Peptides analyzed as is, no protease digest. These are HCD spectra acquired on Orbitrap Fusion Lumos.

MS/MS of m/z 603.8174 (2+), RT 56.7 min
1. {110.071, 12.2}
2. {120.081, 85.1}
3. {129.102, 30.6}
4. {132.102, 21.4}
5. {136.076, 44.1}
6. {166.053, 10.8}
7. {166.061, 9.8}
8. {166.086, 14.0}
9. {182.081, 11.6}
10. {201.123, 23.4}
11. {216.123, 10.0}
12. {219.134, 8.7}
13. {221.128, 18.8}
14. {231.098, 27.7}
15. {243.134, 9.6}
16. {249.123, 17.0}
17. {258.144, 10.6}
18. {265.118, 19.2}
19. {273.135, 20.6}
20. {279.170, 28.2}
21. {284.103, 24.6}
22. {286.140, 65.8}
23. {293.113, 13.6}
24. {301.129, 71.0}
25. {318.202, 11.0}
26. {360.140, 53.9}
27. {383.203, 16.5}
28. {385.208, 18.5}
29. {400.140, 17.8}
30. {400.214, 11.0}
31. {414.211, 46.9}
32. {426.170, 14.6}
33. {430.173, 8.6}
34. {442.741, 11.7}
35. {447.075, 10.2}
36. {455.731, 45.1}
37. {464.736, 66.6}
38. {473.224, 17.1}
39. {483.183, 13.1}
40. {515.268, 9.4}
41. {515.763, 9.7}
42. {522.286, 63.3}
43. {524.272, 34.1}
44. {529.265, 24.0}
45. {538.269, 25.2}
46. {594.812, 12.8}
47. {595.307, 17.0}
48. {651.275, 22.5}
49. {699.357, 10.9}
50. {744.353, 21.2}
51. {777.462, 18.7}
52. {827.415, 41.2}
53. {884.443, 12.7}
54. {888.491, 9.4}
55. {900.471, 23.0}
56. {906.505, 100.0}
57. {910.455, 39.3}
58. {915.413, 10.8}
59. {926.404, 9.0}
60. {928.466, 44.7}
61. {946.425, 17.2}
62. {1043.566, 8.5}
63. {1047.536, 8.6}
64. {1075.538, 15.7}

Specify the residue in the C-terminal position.
Leucine or isoleucine [L/I].

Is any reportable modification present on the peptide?
None.

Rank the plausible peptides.
YHERLQTFL
Assignment confidence: firm, 99%

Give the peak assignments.
132.102: y(1), 279.170: y(2), 777.462: y(6), 906.505: y(7), 1043.566: y(8), 522.286: y(8)²⁺, 301.129: b(2), 430.173: b(3), 699.357: b(5), 827.415: b(6), 414.211: b(6)²⁺, 928.466: b(7), 464.736: b(7)²⁺, 1075.538: b(8), 538.269: b(8)²⁺, 888.491: y(7)-H2O, 910.455: b(7)-H2O, 455.731: b(7)-H2O²⁺, 529.265: b(8)-H2O²⁺, 273.135: a(2), 900.471: a(7), 1047.536: a(8), 594.812: precursor-H2O²⁺, 595.307: precursor-NH3²⁺, 221.128: int. TF-CO, 249.123: int. TF, 110.071: immonium H, 120.081: immonium F, 136.076: immonium Y

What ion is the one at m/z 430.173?
m/z 430.173 = b(3); the first 3 residues (YHE), charge 1+.

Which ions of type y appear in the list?
y1, y2, y6, y7 and y8.

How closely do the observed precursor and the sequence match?
The theoretical m/z is 603.8169, which gives an error of +0.8 ppm.